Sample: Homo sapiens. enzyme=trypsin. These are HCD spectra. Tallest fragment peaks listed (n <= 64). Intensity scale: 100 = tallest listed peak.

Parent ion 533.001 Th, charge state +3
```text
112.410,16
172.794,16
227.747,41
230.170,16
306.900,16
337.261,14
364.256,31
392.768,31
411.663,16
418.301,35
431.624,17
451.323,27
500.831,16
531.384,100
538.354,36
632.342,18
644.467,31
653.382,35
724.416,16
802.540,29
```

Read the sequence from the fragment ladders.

The precursor ion at m/z 533.001 carries charge 3+, so its neutral mass is 1595.981 Da.

y series read C-terminus first; origin at water plus a proton (19.018):
y1 451.323: +432.305 = K(+304.21)
y2 538.354: +87.031 = S
y3 653.382: +115.028 = D
y4 724.416: +71.034 = A
The whole peptide (MH+) lies 872.57 above the last y ion, matching residues not identified by this step

b fragments, read from the N-terminus, starting with one proton (1.007):
b1 418.301: +417.294 = L/I with the terminal +304.21
b2 531.384: +113.083 = L/I
b3 644.467: +113.083 = L/I
b5 802.540: +158.073 = possibly A + S, or G + T (order not shown)

b 802.540 plus y 724.416 differs from the neutral mass plus two protons by 71.04 = A

Reading, N- to C-terminus: (tmtpro)-LLL<gap 158.073>AADSK(tmtpro) (unresolved stretches are given as masses). L = Leu or Ile.

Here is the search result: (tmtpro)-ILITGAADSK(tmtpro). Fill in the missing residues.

Gap 158.073 -> TG (158.069)
Total: 1595.974 Da calculated, 1595.981 Da from the precursor.

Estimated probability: 99%
Fragment matches:
* 451.323 = y1 +K(tmtpro)
* 538.354 = y2 +S
* 653.382 = y3 +D
* 724.416 = y4 +A
* 418.301 = b1 +(tmtpro)-I
* 531.384 = b2 +L
* 644.467 = b3 +I
* 802.540 = b5 +TG